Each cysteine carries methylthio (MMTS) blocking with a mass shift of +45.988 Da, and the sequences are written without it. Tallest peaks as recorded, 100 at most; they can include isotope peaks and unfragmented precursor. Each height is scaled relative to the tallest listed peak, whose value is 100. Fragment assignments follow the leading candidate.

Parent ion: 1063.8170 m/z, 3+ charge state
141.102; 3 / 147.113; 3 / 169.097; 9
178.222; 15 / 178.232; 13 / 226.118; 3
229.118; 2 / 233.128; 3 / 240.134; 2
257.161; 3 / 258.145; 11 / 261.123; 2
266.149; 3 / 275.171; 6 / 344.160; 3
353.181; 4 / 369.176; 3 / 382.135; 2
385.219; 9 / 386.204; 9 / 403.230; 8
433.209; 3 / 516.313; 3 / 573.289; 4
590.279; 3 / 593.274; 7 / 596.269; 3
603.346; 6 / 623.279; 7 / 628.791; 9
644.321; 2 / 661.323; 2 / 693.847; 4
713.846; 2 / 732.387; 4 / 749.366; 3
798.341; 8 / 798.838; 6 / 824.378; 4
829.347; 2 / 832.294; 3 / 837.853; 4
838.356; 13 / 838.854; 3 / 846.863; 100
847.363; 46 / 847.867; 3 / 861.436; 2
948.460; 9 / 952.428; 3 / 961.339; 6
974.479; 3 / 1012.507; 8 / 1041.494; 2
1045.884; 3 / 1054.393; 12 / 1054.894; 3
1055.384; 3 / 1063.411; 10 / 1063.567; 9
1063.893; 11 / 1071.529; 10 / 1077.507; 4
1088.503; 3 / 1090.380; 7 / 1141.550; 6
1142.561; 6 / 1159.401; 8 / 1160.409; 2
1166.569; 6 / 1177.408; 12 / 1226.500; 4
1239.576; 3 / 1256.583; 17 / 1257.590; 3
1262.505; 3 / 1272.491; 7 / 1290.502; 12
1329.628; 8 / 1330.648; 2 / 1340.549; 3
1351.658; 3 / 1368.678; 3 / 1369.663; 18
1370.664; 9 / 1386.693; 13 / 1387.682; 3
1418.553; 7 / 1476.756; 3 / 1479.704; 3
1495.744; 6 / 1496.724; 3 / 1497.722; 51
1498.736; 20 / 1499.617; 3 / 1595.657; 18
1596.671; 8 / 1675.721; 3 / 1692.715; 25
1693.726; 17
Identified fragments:
mz,ion
141.102,a2
147.113,y1
169.097,b2
226.118,int. QP
229.118,int. LD
233.128,int. PY-CO
257.161,y2-H2O
258.145,y2-NH3
261.123,int. PY
275.171,y2
353.181,int. PPGT
382.135,int. HED
385.219,y3-H2O
386.204,y3-NH3
403.230,y3
433.209,b4
516.313,y4
590.279,int. PYTLD
603.346,y5
628.791,b11^2
661.323,b6
732.387,y6
749.366,b13^2
798.341,y14^2
798.838,y14^2+i
837.853,y15-H2O^2
838.356,y15-NH3^2
838.854,y15-NH3^2+i
846.863,y15^2
847.363,y15^2+i
847.867,y15^2+2i
861.436,y7
948.460,y8
1012.507,b9
1077.507,y9
1141.550,b10
1142.561,b10+i
1226.500,y10
1256.583,b11
1257.590,b11+i
1340.549,y11
1351.658,b12-H2O
1369.663,b12
1370.664,b12+i
1479.704,b13-H2O
1497.722,b13
1498.736,b13+i
1595.657,y14
1596.671,y14+i
1692.715,y15
1693.726,y15+i
Candidates, best first:
1. APYTLDTLHEDLQPPGTNCESEESIQQK | 99%
Calculated mass: 3188.4278 Da
Mass error: +0.4 ppm
Backbone bonds with an ion: 20 of 27
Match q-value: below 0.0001
Protein: Ribosomal biogenesis protein LAS1L (Las1l, A2BE28)
Location: 514-541
Measured neutral mass: 3188.429 Da
Order not fixed by the main ion series: A1-P2, Y3-T4, L5-D6, T7-H9, P15-T17

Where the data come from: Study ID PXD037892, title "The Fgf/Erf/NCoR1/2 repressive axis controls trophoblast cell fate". This sample is of Mus musculus origin. The sample: strain: TSGFP trophoblast stem cell line; material: trophoblast stem cells; genotype: Tbl1x-3xFlag overexpression; treatment: PD0325901; dose: 3 µM; extract: anti-FLAG co-immunoprecipitation of nuclear extract, on-bead digest; method: Orbitrap Fusion Lumos. Peptides were generated by digestion with trypsin. Fragmentation by HCD.